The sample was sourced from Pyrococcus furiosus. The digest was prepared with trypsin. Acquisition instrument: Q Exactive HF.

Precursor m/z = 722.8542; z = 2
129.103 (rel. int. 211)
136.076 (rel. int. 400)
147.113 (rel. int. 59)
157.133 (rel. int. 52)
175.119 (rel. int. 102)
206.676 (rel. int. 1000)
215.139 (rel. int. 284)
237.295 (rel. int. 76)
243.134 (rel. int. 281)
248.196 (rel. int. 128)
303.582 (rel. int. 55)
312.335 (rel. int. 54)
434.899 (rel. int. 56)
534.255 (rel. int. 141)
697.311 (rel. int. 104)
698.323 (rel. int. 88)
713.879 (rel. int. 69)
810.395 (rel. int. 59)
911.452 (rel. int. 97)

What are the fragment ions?
129.103 is y1-18, 136.076 is imm Y, 147.113 is y1, 215.139 is a2, 243.134 is b2, 534.255 is b5, 697.311 is y6, 810.395 is y7, 911.452 is b8

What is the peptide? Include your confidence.
1) LEAGYTLYGNDTK	99%